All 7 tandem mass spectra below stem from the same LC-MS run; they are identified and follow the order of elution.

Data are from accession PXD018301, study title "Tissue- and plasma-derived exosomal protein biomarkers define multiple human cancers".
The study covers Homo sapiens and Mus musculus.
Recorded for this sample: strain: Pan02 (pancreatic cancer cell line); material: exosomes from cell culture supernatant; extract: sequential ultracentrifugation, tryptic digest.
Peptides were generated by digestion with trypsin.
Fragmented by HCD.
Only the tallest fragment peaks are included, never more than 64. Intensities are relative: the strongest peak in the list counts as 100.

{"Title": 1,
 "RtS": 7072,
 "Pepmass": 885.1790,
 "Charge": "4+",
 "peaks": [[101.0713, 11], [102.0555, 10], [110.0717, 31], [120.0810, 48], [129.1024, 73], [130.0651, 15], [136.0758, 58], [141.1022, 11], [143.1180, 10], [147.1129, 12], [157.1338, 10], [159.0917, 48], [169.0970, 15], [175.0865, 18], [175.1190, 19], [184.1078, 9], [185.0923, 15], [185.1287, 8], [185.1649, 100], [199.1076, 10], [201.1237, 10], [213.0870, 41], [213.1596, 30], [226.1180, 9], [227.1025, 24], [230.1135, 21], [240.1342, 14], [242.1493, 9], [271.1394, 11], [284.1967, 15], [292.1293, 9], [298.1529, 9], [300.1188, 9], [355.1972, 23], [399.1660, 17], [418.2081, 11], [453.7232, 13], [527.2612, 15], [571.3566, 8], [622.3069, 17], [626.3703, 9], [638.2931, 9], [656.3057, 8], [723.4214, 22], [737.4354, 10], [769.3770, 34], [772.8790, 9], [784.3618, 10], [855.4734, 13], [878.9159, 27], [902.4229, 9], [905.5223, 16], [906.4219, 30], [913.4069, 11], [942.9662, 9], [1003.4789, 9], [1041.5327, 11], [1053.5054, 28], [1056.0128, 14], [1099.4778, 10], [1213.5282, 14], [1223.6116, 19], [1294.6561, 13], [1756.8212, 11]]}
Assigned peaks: 175.1190 -> y1 +R, 622.3069 -> y4 +NFW, 769.3770 -> y5 +F, 453.7232 -> y6++ +H, 1053.5054 -> y7 +F, 527.2612 -> y7++, 1223.6116 -> y9 +GI, 1294.6561 -> y10 +A, 772.8790 -> y12++ +SY, 1756.8212 -> y14 +PD, 878.9159 -> y14++, 942.9662 -> y15++ +K, 1056.0128 -> y17++ +PE, 213.1596 -> b2 +VI, 185.1649 -> a2, 185.0923 -> int. PD-CO, 199.1076 -> int. PE-CO, 213.0870 -> int. PD, 227.1025 -> int. PE, 242.1493 -> int. AGI, 292.1293 -> int. YAG, 300.1188 -> int. PDS, 355.1972 -> int. PEK, 399.1660 -> int. PDW, 656.3057 -> int. PDWKE, 784.3618 -> int. PDWKEQ, 101.0713 -> Imm-Q, 102.0555 -> Imm-E, 110.0717 -> Imm-H, 120.0810 -> Imm-F, 136.0758 -> Imm-Y, 159.0917 -> Imm-W
Candidates: {"VIPDWKEQEWNPEKPDSYAGIFHFNFWR selected as M+2": "85%", "anything else": "15%"}
From protein: Calpain-5 (Capn5, O08688)
Organism: Mus musculus
Neutral mass: 3536.687 Da (M+2 peak)

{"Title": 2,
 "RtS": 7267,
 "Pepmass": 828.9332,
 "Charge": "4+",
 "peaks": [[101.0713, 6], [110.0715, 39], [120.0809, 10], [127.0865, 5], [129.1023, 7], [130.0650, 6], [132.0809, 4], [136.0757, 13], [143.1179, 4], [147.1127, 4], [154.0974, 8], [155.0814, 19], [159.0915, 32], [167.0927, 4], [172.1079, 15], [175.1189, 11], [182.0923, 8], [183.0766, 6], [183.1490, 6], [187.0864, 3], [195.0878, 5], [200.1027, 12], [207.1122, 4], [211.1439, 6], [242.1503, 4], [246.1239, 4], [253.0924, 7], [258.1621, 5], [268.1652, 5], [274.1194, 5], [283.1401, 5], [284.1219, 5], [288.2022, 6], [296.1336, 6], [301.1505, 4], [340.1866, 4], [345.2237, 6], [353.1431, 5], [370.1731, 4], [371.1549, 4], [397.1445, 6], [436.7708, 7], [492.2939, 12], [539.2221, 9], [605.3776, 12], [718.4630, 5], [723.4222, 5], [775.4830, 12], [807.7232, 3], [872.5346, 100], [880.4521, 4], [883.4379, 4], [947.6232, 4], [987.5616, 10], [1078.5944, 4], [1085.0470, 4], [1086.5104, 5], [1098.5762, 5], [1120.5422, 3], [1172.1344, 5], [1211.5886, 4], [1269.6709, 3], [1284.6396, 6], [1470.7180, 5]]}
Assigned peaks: 175.1189 -> y1 +R, 288.2022 -> y2 +I, 345.2237 -> y3 +G, 492.2939 -> y4 +F, 605.3776 -> y5 +I, 718.4630 -> y6 +L, 775.4830 -> y7 +G, 872.5346 -> y8 +P, 436.7708 -> y8++, 987.5616 -> y9 +D, 1078.5944 -> y19++, 200.1027 -> b2 +QA, 301.1505 -> b3 +T, 182.0923 -> b2-H2O, 183.0766 -> b2-NH3, 283.1401 -> b3-H2O, 284.1219 -> b3-NH3, 370.1731 -> b4-H2O, 371.1549 -> b4-NH3, 101.0713 -> a1, 172.1079 -> a2, 127.0865 -> int. PG-CO, 155.0814 -> int. PG, 167.0927 -> int. GH-CO, 195.0878 -> int. GH, 246.1239 -> int. SW-CO, 253.0924 -> int. HD, 268.1652 -> int. PGL, 274.1194 -> int. SW, 296.1336 -> int. TGH, 397.1445 -> int. SGHD, 110.0715 -> Imm-H, 120.0809 -> Imm-F, 136.0757 -> Imm-Y, 159.0915 -> Imm-W
Candidates: {"QATSWVTGHWWGLRLYVSGHDPGLIFGIR selected as M+3": "90%"}
Neutral mass: 3311.704 Da (M+3 peak)

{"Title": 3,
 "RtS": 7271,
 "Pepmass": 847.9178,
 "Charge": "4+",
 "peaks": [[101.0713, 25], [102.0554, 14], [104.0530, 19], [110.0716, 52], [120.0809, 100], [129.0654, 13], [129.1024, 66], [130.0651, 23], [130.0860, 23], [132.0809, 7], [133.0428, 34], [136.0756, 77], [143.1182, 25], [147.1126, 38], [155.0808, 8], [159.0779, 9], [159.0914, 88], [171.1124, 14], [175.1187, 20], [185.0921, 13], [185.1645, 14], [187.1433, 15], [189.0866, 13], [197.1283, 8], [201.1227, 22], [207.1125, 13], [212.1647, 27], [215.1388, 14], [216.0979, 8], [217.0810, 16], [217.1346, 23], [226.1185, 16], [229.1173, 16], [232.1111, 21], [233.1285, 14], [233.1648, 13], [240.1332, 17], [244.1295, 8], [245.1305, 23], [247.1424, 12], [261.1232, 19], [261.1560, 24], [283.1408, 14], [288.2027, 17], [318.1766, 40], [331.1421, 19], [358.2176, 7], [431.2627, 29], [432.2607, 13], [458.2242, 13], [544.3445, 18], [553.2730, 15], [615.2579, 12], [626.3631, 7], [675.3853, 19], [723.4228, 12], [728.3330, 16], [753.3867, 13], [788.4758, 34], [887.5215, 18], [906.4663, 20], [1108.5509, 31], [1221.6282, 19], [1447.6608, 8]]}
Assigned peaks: 147.1126 -> y1 +K, 261.1560 -> y2 +N, 318.1766 -> y3 +G, 431.2627 -> y4 +I, 544.3445 -> y5 +L, 675.3853 -> y6 +M, 788.4758 -> y7 +I, 887.5215 -> y8 +V, 217.0810 -> b2 +DT, 615.2579 -> b5 +FNH, 728.3330 -> b6 +L, 129.1024 -> y1-H2O, 130.0860 -> y1-NH3, 244.1295 -> y2-NH3, 189.0866 -> a2, 358.2176 -> int. IML, 101.0713 -> Imm-Q, 102.0554 -> Imm-E, 104.0530 -> Imm-M, 110.0716 -> Imm-H, 120.0809 -> Imm-F, 159.0914 -> Imm-W
Candidates: {"DTFNHLTTWLEDARQHSNSNMVIMLIGNK selected as M+3": "85%", "anything else": "15%"}
Neutral mass: 3387.642 Da (M+3 peak)

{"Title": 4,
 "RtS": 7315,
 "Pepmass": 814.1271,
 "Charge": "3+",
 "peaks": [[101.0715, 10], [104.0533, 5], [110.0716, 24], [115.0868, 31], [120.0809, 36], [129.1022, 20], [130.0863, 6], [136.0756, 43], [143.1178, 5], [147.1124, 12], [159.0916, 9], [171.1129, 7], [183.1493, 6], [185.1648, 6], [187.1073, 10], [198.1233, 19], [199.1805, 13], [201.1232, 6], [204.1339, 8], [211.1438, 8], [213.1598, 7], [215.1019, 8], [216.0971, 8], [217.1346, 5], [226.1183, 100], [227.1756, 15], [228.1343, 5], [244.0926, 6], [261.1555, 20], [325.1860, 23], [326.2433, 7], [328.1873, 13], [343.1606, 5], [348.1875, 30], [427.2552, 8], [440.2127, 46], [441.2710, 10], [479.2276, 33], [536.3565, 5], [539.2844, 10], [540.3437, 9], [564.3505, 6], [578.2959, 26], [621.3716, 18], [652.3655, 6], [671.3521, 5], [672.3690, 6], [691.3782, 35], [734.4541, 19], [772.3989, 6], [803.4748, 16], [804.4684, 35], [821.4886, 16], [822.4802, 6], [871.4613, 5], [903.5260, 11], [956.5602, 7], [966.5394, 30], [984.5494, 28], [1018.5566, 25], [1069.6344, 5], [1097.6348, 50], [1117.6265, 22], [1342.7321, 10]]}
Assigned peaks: 147.1124 -> y1 +K, 204.1339 -> y2 +G, 261.1555 -> y3 +G, 348.1875 -> y4 +S, 479.2276 -> y5 +M, 578.2959 -> y6 +V, 691.3782 -> y7 +I, 804.4684 -> y8 +I, 903.5260 -> y9 +V, 1018.5566 -> y10 +D, 1117.6265 -> y11 +V, 1342.7321 -> y13 +PQ, 227.1756 -> b2 +IL, 326.2433 -> b3 +V, 564.3505 -> b5 +TH, 621.3716 -> b6 +G, 734.4541 -> b7 +I, 821.4886 -> b8 +S, 984.5494 -> b9 +Y, 1097.6348 -> b10 +L, 129.1022 -> y1-H2O, 130.0863 -> y1-NH3, 187.1073 -> y2-NH3, 803.4748 -> b8-H2O, 966.5394 -> b9-H2O, 199.1805 -> a2, 536.3565 -> a5, 956.5602 -> a9, 1069.6344 -> a10, 143.1178 -> int. GI-CO, 171.1129 -> int. GI, 183.1493 -> int. LP-CO, 185.1648 -> int. LV-CO, 198.1233 -> int. PQ-CO, 201.1232 -> int. VT, 211.1438 -> int. LP, 213.1598 -> int. LV, 215.1019 -> int. VD, 226.1183 -> int. PQ, 228.1343 -> int. QV, 325.1860 -> int. PQV, 328.1873 -> int. DVI, 343.1606 -> int. QVD, 427.2552 -> int. VDVI, 440.2127 -> int. PQVD, 441.2710 -> int. DVII, 539.2844 -> int. PQVDV, 652.3655 -> int. PQVDVI, 101.0715 -> Imm-Q, 104.0533 -> Imm-M, 110.0716 -> Imm-H, 136.0756 -> Imm-Y
Candidates: {"ILVTHGISYLPQVDVIIVMSGGK selected as M+1": "99%"}
From protein: Multidrug resistance-associated protein 1 (Abcc1, O35379)
Organism: Mus musculus
Neutral mass: 2439.359 Da (M+1 peak)

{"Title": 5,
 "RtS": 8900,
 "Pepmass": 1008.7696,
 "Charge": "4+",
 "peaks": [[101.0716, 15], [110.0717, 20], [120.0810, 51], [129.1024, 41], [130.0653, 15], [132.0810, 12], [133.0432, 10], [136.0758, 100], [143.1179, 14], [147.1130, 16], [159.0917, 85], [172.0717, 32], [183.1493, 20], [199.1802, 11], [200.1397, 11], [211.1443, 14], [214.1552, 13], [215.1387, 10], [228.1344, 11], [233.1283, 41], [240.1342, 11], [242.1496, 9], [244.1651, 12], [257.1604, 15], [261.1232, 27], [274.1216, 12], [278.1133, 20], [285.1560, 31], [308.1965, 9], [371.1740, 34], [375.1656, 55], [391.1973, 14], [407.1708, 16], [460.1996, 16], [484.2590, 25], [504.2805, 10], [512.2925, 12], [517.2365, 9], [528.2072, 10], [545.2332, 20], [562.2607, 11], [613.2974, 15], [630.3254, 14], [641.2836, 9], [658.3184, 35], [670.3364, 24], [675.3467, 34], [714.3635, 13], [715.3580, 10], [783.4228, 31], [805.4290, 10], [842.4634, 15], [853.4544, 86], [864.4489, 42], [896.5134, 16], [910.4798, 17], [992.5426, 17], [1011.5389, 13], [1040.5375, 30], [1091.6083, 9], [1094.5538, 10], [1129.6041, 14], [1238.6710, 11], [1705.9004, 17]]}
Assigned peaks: 147.1130 -> y1 +K, 864.4489 -> y8, 992.5426 -> y9 +K, 1091.6083 -> y10 +V, 1238.6710 -> y11 +F, 1705.9004 -> y15, 853.4544 -> y15++, 910.4798 -> y16++ +N, 1040.5375 -> y18++ +PY, 172.0717 -> b2 +GN, 285.1560 -> b3 +I, 562.2607 -> b5 +YN, 675.3467 -> b6 +I, 129.1024 -> y1-H2O, 545.2332 -> b5-NH3, 658.3184 -> b6-NH3, 257.1604 -> a3, 183.1493 -> int. IP-CO, 200.1397 -> int. NI-CO, 211.1443 -> int. IP, 215.1387 -> int. TI, 228.1344 -> int. NI, 233.1283 -> int. YP-CO, 261.1232 -> int. YP, 274.1216 -> int. IC(cam), 278.1133 -> int. YN, 308.1965 -> int. PPI, 371.1740 -> int. PIC(cam), 375.1656 -> int. PYN, 391.1973 -> int. NIY, 460.1996 -> int. C(cam)LW, 484.2590 -> int. IPIC(cam), 504.2805 -> int. IYNI, 670.3364 -> int. PIC(cam)LW, 714.3635 -> int. PPIC(cam)FV, 783.4228 -> int. PIC(cam)LWL, 120.0810 -> Imm-F, 133.0432 -> Imm-C(cam), 136.0758 -> Imm-Y, 159.0917 -> Imm-W
Candidates: {"GNIYNIPIC(cam)LWLLDTYPYNPPIC(cam)FVKPTSSMTIK selected as M+3": "90%"}
From protein: Tumor susceptibility gene 101 protein (Tsg101, Q61187)
Organism: Mus musculus
Neutral mass: 4031.049 Da (M+3 peak)

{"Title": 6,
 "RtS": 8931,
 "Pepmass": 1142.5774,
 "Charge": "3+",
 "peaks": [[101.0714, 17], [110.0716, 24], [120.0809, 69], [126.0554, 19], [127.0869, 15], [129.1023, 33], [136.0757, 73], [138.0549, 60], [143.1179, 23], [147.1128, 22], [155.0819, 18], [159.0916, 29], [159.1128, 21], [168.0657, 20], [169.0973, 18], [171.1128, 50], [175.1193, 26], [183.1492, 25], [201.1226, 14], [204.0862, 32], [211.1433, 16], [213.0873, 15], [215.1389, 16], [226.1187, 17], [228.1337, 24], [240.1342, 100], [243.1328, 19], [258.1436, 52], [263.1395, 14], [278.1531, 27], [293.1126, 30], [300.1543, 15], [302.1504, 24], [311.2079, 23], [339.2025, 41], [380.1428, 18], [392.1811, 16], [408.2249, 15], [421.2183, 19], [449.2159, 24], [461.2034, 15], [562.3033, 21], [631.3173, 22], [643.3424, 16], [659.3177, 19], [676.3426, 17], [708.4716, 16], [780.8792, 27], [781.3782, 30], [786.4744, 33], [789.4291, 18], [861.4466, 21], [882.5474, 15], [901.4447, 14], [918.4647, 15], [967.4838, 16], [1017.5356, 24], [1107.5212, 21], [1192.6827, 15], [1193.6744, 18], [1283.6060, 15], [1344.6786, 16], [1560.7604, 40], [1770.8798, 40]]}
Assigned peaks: 147.1128 -> y1 +K, 278.1531 -> y2 +M, 1107.5212 -> y9, 1560.7604 -> y14, 780.8792 -> y14++, 1770.8798 -> y16 +PI, 1344.6786 -> y24++, 171.1128 -> b2 +VA, 258.1436 -> b3 +S, 129.1023 -> y1-H2O, 659.3177 -> y11-H2O++, 240.1342 -> b3-H2O, 339.2025 -> b4-H2O, 143.1179 -> a2, 226.1187 -> int. PGA, 300.1543 -> int. ALD, 302.1504 -> int. PGF, 380.1428 -> int. YES, 392.1811 -> int. VYE, 408.2249 -> int. FFL, 449.2159 -> int. PGFF, 562.3033 -> int. PGFFL, 676.3426 -> int. PGFFLN, 120.0809 -> Imm-F, 136.0757 -> Imm-Y, 781.3782 -> y14++ M+1
Candidates: {"VASVYESPGFFLNLEPIPGALDALREMNDMK selected as M+2": "90%"}
From protein: 5'(3')-deoxyribonucleotidase, cytosolic type (Nt5c, Q9JM14)
Organism: Mus musculus
Neutral mass: 3424.710 Da (M+2 peak)

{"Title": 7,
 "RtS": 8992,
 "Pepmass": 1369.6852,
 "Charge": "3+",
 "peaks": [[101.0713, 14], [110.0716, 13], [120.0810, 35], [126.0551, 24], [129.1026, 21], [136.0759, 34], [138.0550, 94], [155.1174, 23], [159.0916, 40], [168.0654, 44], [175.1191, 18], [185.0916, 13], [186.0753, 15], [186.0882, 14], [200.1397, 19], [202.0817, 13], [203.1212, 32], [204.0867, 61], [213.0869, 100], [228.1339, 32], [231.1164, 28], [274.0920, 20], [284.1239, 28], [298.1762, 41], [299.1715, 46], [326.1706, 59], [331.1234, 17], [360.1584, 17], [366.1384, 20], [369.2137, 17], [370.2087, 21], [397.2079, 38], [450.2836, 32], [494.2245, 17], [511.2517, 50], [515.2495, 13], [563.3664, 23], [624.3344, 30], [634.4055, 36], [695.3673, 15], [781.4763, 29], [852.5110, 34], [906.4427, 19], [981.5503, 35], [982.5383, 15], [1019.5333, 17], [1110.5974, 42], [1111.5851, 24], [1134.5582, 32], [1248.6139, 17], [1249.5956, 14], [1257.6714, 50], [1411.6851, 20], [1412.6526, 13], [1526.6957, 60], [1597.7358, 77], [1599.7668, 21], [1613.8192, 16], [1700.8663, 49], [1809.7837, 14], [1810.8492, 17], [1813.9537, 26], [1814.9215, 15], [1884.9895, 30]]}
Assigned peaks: 450.2836 -> y3 +FRK, 563.3664 -> y4 +I, 634.4055 -> y5 +A, 781.4763 -> y6 +F, 852.5110 -> y7 +A, 981.5503 -> y8 +E, 1110.5974 -> y9 +E, 1257.6714 -> y10 +F, 1613.8192 -> y13 +NEL, 1700.8663 -> y14 +S, 1813.9537 -> y15 +I, 1884.9895 -> y16 +A, 231.1164 -> b2 +VM, 360.1584 -> b3 +E, 906.4427 -> b7, 1019.5333 -> b8 +L, 1134.5582 -> b9 +D, 1248.6139 -> b10 +N, 1411.6851 -> b11 +Y, 1526.6957 -> b12 +D, 1597.7358 -> b13 +A, 129.1026 -> y1-H2O, 203.1212 -> a2, 185.0916 -> int. PD-CO, 186.0882 -> int. AN, 200.1397 -> int. IN-CO, 202.0817 -> int. SN, 213.0869 -> int. PD, 228.1339 -> int. IN, 284.1239 -> int. DAP, 299.1715 -> int. IAN, 326.1706 -> int. PDI, 331.1234 -> int. SNE, 370.2087 -> int. ANIA, 397.2079 -> int. APDI, 511.2517 -> int. PDIAN, 624.3344 -> int. PDIANI, 120.0810 -> Imm-F, 136.0759 -> Imm-Y
Candidates: {"VMEYINRLDNYDAPDIANIAISNELFEEAFAIFRK selected as M+2": "95%"}
Neutral mass: 4106.034 Da (M+2 peak)